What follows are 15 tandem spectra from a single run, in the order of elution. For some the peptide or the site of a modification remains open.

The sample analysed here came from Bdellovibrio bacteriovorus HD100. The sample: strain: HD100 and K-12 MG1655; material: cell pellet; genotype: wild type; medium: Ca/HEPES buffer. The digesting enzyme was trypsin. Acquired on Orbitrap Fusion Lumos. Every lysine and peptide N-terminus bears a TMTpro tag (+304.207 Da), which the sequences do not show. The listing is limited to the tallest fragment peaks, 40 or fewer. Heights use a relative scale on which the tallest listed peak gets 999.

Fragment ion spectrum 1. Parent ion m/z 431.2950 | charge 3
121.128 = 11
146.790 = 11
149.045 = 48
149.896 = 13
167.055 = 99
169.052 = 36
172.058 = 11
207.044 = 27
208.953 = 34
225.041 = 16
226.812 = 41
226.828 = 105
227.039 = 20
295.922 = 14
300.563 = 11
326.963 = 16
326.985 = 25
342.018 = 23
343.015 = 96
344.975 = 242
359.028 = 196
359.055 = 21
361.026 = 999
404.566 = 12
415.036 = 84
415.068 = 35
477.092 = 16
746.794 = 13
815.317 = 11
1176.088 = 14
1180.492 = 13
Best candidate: unidentified

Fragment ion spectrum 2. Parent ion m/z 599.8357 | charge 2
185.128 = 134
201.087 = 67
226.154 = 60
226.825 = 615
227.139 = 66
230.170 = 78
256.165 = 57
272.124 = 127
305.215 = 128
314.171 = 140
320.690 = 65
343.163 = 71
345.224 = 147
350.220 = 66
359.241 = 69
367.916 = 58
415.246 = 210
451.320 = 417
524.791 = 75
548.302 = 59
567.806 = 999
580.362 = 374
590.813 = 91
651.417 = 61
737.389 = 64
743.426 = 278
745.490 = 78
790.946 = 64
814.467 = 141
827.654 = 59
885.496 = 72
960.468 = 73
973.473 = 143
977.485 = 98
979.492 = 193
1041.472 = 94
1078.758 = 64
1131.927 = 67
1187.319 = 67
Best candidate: no peptide assigned

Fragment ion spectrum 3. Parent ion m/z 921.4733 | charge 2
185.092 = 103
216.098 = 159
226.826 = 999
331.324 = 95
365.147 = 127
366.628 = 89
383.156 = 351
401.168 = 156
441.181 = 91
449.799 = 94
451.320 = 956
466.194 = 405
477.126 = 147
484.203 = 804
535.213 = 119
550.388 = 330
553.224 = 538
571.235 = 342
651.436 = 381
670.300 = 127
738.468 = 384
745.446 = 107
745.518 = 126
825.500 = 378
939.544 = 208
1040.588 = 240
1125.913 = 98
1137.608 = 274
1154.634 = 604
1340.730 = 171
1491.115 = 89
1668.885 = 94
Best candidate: unidentified

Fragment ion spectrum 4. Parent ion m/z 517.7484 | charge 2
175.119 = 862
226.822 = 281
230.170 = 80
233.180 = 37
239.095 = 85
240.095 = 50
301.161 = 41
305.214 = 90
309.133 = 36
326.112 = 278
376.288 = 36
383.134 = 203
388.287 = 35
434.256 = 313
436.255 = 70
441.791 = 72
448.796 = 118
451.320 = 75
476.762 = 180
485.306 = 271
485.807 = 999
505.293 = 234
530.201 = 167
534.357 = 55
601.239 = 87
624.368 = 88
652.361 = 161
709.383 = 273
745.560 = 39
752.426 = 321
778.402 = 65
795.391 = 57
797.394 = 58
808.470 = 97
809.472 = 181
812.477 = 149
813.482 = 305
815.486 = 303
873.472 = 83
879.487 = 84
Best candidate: no peptide assigned

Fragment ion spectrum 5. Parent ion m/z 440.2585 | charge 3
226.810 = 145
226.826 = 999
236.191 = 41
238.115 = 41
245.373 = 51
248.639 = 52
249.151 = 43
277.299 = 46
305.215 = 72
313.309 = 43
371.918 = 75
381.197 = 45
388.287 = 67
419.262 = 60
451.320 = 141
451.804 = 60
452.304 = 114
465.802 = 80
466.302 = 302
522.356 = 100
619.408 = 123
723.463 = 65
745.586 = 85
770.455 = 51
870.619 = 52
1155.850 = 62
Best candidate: no peptide assigned

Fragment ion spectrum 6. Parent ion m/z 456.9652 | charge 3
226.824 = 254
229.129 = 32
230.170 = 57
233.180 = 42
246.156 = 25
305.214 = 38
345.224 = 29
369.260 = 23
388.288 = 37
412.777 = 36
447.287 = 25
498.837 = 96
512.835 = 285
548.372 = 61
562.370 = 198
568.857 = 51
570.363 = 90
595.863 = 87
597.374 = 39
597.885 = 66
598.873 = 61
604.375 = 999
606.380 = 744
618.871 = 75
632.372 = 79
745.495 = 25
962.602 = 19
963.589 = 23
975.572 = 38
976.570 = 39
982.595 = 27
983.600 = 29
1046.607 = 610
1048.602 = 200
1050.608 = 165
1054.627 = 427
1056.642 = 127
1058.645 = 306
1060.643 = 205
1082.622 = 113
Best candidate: KSSLVAR
How sure: more likely than not, 75%
Alternative assignments: another sequence or form (less likely, 25%)
What each peak is:
229.129,y(2)-NH3
246.156,y(2)
305.214,cleaved tag
345.224,y(3)
369.260,b(1)++
412.777,b(2)++
447.287,b(3)-H2O++
512.835,b(4)++
562.370,b(5)++
597.885,b(6)++
632.372,y(6)

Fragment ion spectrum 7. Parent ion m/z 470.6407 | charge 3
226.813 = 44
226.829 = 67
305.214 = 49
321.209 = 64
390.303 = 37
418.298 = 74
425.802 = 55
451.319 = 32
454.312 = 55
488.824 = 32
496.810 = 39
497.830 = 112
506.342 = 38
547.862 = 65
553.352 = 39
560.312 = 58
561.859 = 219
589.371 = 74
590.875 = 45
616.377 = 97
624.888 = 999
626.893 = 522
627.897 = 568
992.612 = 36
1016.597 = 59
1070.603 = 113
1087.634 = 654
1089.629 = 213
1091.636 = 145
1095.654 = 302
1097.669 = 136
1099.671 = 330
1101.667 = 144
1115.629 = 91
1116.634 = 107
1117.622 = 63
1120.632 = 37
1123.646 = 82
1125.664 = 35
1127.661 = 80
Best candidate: IKGSQIR
How sure: more likely than not, 70%
Alternative assignments: another sequence or form (less likely, 30%)
What each peak is:
305.214,cleaved tag
390.303,a(1)
418.298,b(1)
425.802,b(2)++
454.312,b(3)++
488.824,b(4)-H2O++
496.810,y(6)++
497.830,b(4)++
560.312,y(5)
561.859,b(5)++
992.612,y(6)

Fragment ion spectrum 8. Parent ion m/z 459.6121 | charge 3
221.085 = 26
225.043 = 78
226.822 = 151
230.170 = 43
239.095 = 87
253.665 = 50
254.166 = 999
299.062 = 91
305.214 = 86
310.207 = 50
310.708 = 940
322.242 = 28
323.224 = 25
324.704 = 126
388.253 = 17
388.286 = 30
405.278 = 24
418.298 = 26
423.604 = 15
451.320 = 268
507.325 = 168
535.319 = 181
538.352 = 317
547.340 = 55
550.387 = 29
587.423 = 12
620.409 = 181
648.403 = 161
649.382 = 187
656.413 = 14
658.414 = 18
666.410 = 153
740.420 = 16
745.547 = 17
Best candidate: no confident match

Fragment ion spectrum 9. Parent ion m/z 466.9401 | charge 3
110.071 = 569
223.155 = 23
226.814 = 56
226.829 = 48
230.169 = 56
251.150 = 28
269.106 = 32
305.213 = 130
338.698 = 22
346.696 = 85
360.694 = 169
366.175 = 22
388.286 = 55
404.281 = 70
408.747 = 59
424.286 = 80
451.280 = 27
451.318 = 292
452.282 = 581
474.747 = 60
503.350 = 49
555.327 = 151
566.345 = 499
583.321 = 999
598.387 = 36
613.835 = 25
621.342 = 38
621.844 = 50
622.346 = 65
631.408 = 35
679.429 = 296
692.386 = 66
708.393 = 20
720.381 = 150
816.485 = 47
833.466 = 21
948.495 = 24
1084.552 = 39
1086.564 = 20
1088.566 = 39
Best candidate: TQADLDK
How sure: about even, 45%
Alternative assignments: another sequence or form (about even, 55%)
What each peak is:
305.213,cleaved tag
451.318,y(1)
566.345,y(2)
679.429,y(3)
692.386,a(4)
720.381,b(4)
833.466,b(5)
948.495,b(6)

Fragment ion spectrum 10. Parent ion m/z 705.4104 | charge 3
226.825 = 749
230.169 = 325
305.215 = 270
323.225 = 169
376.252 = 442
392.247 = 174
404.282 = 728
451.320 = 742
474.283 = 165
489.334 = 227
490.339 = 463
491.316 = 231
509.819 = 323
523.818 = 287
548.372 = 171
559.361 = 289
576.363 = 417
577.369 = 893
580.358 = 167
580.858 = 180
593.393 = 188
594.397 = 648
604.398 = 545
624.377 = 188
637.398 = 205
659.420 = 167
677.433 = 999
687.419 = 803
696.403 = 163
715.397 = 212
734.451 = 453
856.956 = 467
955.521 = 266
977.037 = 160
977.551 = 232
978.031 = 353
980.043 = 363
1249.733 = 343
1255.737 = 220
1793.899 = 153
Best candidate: RLAQSSVLSGSSWK
How sure: highly likely, 85%
Alternative assignments: another sequence or form (less likely, 15%)
Modifications: only the fixed ones
Elemental formula: C81[13C]14H158N22[15N]4O27
Protein: ASP external chaperone domain-containing protein (Bd0375, Q6MQT5)
What each peak is:
305.215,cleaved tag
323.225,b(3)++
451.320,y(1)
474.283,b(6)++
523.818,b(7)++
580.358,b(8)++
580.858,b(8)++ iso1
637.398,y(2)
955.521,y(6)

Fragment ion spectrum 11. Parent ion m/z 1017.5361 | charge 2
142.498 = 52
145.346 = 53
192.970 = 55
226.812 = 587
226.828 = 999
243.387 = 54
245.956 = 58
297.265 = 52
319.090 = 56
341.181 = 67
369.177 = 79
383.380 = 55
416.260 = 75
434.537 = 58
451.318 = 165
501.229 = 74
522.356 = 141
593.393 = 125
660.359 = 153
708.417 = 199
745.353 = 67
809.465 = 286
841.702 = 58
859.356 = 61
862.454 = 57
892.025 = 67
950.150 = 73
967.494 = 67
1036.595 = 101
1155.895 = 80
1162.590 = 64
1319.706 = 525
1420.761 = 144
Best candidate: unknown

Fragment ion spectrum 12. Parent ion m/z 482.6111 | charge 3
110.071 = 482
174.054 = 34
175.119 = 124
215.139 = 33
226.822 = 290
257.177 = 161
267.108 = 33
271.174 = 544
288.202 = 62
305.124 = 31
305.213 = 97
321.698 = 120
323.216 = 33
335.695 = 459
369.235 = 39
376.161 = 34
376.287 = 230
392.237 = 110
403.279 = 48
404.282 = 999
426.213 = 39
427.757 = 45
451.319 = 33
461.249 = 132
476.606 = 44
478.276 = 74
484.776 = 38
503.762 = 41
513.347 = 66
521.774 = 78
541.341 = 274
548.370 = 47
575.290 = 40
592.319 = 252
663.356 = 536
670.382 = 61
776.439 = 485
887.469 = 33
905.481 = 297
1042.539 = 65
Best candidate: unknown

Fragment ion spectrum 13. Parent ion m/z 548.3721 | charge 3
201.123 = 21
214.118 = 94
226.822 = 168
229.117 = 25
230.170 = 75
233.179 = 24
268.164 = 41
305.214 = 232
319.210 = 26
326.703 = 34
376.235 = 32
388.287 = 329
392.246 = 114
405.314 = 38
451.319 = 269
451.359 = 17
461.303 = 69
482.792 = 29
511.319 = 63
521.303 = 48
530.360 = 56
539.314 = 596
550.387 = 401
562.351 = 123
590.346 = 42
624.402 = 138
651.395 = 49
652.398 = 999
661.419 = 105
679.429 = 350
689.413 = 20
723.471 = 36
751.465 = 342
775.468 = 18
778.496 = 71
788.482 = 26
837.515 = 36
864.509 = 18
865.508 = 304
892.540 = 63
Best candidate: no confident match
Some peaks fit a peptide that may have been co-isolated: SFLVNVEKV [z=3] - b(2) 539.314, y(2) 550.387, b(3) 652.398, y(3) 679.429, b(4) 751.465, y(4) 778.496, b(5) 865.508, y(5) 892.540

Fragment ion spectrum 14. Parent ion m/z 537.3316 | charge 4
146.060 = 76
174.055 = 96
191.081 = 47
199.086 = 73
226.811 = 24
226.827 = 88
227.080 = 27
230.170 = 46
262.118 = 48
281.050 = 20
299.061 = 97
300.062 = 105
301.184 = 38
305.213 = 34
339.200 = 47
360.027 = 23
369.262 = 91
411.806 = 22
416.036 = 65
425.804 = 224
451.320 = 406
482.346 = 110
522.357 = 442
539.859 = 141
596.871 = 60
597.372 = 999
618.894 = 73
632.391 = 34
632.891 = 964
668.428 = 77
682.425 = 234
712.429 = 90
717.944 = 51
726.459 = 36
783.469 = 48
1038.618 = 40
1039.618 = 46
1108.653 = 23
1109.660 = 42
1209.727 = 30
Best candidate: none found

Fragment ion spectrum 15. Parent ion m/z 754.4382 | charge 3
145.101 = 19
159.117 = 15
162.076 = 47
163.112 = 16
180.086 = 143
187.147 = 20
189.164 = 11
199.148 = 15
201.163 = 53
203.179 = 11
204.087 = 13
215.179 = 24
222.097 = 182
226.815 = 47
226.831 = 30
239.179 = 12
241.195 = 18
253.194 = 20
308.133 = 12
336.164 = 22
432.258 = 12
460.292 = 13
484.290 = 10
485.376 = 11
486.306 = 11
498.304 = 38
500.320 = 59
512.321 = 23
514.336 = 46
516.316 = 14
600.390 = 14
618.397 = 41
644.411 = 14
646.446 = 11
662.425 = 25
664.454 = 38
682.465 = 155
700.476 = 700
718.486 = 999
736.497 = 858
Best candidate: not identified